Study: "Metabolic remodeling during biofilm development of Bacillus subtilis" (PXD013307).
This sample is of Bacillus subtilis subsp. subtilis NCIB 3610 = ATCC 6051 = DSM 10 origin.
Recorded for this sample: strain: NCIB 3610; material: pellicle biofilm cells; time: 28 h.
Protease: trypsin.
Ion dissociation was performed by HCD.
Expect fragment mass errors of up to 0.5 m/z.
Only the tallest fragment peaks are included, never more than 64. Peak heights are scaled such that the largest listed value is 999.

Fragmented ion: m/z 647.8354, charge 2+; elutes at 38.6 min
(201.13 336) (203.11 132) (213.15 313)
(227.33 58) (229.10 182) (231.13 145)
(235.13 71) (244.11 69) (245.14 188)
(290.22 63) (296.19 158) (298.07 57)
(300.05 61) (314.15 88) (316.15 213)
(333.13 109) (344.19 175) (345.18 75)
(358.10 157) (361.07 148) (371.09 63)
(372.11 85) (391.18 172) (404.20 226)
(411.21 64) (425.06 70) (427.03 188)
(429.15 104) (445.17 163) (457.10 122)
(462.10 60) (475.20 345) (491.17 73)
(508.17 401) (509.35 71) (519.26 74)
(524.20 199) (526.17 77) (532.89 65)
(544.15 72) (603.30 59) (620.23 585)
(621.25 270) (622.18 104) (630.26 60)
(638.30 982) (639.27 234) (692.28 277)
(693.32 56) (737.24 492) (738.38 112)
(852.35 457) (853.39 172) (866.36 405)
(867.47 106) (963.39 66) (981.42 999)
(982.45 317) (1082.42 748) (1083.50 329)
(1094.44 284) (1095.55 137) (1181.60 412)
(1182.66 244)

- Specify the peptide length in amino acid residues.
  The peptide is 12 residues long.

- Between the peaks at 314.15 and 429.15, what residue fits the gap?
  The difference is 115.00, which corresponds to aspartate (D), residue mass 115.03.

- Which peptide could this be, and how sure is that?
  ISIDEVYAASAR
Probability correct: 99%
Close rivals: none found

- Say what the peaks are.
  333.13 = y3, 404.20 = y4, 475.20 = y5, 638.30 = y6, 737.24 = y7, 866.36 = y8, 981.42 = y9, 491.17 = y9++, 1094.44 = y10, 1181.60 = y11, 201.13 = b2, 314.15 = b3, 429.15 = b4, 229.10 = y2-NH3, 316.15 = y3-NH3, 963.39 = y9-H2O, 296.19 = b3-H2O, 411.21 = b4-H2O, 738.38 = y7 M+1, 867.47 = y8 M+1, 982.45 = y9 M+1, 1095.55 = y10 M+1, 1182.66 = y11 M+1

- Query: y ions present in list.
  y3, y4, y5, y6, y7, y8, y9, y10 and y11.

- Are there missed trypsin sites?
  No missed sites.

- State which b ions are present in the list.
  b2, b3 and b4.

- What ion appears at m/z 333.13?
  m/z: 333.13 | Ion: y3 | Description: the last 3 residues (SAR), charge 1+